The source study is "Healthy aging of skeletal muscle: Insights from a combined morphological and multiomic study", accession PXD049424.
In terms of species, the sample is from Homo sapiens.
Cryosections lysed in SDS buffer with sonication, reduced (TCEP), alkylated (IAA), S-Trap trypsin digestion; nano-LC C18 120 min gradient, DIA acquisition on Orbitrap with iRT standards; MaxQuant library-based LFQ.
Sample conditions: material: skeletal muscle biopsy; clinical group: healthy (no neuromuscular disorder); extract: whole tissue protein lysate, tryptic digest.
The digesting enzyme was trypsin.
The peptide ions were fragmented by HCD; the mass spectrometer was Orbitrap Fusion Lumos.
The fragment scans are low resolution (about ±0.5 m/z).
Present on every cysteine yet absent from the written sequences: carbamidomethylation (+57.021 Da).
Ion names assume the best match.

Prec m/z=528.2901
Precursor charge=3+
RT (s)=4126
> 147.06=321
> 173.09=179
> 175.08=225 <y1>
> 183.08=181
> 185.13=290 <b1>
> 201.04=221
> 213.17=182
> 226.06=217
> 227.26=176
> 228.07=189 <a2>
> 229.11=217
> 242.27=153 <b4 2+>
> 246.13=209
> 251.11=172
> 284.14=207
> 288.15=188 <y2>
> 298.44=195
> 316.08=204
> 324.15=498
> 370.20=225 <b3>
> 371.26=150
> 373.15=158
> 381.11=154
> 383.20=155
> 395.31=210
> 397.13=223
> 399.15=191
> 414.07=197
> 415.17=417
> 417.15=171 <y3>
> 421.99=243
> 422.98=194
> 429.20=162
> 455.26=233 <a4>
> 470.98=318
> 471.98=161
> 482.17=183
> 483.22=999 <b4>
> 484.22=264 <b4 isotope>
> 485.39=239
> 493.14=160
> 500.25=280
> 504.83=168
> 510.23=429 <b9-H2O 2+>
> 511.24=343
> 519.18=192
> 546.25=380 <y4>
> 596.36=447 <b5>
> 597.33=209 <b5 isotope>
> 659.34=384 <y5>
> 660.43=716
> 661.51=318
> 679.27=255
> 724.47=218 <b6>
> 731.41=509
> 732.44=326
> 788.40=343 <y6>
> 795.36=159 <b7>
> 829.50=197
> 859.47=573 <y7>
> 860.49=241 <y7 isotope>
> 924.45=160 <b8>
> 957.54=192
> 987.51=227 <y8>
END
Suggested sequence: (+27.99)-RANLLQAEIEELR
Match confidence: likely
Observed mass: 1581.848 Da